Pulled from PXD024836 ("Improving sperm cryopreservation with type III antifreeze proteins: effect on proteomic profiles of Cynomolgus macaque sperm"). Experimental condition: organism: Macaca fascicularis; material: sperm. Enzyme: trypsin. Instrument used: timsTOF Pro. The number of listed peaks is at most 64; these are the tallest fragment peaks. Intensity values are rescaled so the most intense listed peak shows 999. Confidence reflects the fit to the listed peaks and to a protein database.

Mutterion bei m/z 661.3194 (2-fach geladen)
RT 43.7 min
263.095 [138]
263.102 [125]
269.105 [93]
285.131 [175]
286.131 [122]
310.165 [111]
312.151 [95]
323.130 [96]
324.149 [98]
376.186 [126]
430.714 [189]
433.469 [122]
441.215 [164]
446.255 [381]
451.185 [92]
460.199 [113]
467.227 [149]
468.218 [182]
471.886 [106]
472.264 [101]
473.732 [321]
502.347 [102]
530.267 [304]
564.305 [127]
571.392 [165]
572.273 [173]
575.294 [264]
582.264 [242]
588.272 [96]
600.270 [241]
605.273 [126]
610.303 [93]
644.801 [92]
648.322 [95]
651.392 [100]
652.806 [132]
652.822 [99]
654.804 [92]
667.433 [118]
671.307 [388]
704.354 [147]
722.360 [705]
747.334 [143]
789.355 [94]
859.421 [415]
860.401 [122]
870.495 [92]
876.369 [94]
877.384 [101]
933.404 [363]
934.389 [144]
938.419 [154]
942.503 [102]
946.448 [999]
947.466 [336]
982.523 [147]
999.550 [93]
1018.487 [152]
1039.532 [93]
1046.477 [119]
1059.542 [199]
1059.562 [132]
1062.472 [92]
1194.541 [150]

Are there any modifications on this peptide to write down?
No, there is none to report.

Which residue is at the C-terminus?
The residue is lysine (K).

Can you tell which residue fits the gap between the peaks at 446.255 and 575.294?
The difference is 129.039, which corresponds to glutamate (E), residue mass 129.043.

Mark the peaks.
446.26 -> y_4, 575.29 -> y_5 +E, 722.36 -> y_6 +F, 859.42 -> y_7 +H, 946.45 -> y_8 +S, 473.73 -> y_8(2+), 1059.54 -> y_9 +I, 530.27 -> y_9(2+), 263.10 -> b_2 +DF, 376.19 -> b_3 +I, 600.27 -> b_5 +SH, 747.33 -> b_6 +F, 876.37 -> b_7 +E, 933.40 -> b_8 +G, 1046.48 -> b_9 +L, 588.27 -> b_10(2+) +E, 704.35 -> y_6-18, 582.26 -> b_5-18, 572.27 -> a_5, 1018.49 -> a_9, 652.81 -> p-17(2+), 285.13 -> HF internal

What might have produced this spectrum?
DFISHFEGLEK
Confidence: 0.99

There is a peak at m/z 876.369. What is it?
m/z 876.369 = b_7; the first 7 residues (DFISHFE), charge 1+.

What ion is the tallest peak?
For m/z 946.448, the assignment is y_8: the last 8 residues (SHFEGLEK), charge 1+.

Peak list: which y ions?
y4, y5, y6, y7, y8 and y9.

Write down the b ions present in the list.
b2, b3, b5, b6, b7, b8, b9 and b10.